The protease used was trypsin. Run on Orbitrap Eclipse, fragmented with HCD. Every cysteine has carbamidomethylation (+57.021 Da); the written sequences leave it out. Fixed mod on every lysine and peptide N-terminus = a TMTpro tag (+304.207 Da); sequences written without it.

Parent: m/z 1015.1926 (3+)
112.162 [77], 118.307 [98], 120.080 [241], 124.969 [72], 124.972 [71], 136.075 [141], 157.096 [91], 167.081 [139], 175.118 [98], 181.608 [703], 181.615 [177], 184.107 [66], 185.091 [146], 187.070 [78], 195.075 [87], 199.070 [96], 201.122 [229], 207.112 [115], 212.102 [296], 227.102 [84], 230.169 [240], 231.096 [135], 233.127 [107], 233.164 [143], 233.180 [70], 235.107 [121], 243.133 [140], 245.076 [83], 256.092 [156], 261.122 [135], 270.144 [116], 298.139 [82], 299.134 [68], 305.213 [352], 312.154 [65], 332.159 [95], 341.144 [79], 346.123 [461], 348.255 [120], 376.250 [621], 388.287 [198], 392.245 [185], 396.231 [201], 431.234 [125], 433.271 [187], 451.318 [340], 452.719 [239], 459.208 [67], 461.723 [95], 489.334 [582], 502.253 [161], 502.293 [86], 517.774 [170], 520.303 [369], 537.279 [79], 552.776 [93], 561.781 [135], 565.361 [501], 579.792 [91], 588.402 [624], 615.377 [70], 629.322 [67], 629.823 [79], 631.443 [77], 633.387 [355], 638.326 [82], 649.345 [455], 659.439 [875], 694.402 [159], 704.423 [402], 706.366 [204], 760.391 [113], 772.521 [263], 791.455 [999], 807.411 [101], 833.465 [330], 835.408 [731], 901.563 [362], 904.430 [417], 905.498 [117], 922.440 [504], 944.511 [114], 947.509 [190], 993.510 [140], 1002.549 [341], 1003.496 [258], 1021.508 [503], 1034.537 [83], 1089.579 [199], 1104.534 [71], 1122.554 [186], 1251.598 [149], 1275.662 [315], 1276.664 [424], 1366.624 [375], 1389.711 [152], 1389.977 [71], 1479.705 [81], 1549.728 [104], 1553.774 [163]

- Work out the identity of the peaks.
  {"y11 iso1": 1276.664, "b4": 704.423, "b2": 520.303, "b3": 633.387, "whole tag": 305.213, "b5": 833.465, "y11": 1275.662, "b6": 947.509, "b1": 433.271, "y12": 1389.711, "Imm-Y": 136.075, "y3": 431.234, "y8": 944.511, "y6": 760.391, "y1": 175.118, "b2-H2O": 502.293, "b7": 1034.537, "y11-NH3²⁺": 629.823, "b3-H2O": 615.377}

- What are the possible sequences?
  #1 QSLAENSGTTVVYNPYAALSIEQQR 99%
Apparently also in the isolation window: SQEGESVTEDISFLESPNPENK [z=3] - y1 451.318, y2 565.361, b3 649.345, y3 694.402, b4 706.366, y4 791.455, b5 835.408, y5 905.498, b6 922.440, y6 1002.549, b7 1021.508, y7 1089.579, b8 1122.554, b9 1251.598, b10 1366.624, b11 1479.705